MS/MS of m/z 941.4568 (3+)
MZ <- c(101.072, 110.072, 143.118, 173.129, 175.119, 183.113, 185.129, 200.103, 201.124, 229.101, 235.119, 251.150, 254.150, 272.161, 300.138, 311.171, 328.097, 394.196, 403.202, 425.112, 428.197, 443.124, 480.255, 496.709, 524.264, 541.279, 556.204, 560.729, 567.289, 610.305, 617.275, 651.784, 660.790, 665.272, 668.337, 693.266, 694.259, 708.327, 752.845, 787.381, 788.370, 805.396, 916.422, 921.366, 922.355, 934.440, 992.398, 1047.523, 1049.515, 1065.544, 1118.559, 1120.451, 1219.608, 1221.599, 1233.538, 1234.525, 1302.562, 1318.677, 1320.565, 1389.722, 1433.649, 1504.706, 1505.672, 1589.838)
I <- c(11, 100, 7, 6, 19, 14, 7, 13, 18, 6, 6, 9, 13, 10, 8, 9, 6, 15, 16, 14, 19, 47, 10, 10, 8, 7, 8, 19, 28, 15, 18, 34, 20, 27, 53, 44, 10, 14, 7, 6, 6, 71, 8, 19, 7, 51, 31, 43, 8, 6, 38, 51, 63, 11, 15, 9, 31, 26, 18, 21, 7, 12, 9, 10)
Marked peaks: imm. Q at 101.072, imm. H at 110.072, int(LS-CO) at 173.129, y1 at 175.119, int(LS-H2O) at 183.113, int(LA) at 185.129, int(AQ) at 200.103, int(LS) at 201.124, int(PM) at 229.101, int(HP) at 235.119, int(LH) at 251.150, int(SLA-H2O) at 254.150, int(SLA) at 272.161, int(PMA) at 300.138, b3 at 328.097, y7-H2O²⁺ at 394.196, y7²⁺ at 403.202, b4-H2O at 425.112, int(PMAQ) at 428.197, b4 at 443.124, y4 at 480.255, b9²⁺ at 496.709, y9²⁺ at 524.264, int(PMAQL) at 541.279, b5 at 556.204, b10²⁺ at 560.729, y5 at 567.289, y11²⁺ at 610.305, b11²⁺ at 617.275, b12-H2O²⁺ at 651.784, b12²⁺ at 660.790, a6 at 665.272, y6 at 668.337, b6 at 693.266, b13-H2O²⁺ at 708.327, b14²⁺ at 752.845, y7-H2O at 787.381, y7-NH3 at 788.370, y7 at 805.396, y8-H2O at 916.422, b8 at 921.366, y8 at 934.440, b9 at 992.398, y9 at 1047.523, y20²⁺ at 1065.544, y10 at 1118.559, b10 at 1120.451, y11 at 1219.608, b11 at 1233.538, b12-H2O at 1302.562, y12 at 1318.677, b12 at 1320.565, y13 at 1389.722, b13 at 1433.649, b14 at 1504.706, y15 at 1589.838
Interpretation: C(pyrocam)PSDLHPMAQLSLAVTALEHTSSFAR
Reliability: moderate, 70%

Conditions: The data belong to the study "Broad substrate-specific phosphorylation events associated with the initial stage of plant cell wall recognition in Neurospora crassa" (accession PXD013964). Sample origin: Neurospora crassa. Proteins were cut into peptides with trypsin. Acquisition instrument: Q Exactive.